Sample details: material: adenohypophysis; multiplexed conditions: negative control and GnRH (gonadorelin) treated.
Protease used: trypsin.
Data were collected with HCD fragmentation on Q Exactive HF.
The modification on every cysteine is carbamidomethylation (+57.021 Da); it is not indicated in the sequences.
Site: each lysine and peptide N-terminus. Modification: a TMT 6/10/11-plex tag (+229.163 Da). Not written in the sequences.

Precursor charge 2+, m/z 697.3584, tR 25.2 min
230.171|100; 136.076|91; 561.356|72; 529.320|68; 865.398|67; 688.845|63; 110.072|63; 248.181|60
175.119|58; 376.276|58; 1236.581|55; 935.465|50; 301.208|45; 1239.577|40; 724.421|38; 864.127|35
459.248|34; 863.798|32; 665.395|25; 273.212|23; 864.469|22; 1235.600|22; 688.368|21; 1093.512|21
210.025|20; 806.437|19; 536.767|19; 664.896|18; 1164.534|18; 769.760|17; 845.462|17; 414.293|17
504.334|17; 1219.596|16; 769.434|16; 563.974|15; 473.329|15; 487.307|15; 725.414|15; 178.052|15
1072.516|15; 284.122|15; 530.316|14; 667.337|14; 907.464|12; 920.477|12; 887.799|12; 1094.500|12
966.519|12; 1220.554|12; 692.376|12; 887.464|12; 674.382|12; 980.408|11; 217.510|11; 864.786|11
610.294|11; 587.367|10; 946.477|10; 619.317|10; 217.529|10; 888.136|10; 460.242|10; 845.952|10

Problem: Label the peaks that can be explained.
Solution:
y1	175.12
y3	459.25
y6	865.40
y8	1093.51
b1	301.21
b2	414.29
b3	529.32
b6	935.47
b7^2	536.77
b8	1219.60
a1	273.21
parent-17^2	688.85
imm. H	110.07
imm. Y	136.08
whole tag	230.17

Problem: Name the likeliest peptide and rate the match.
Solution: ALDYNEHFR - near certain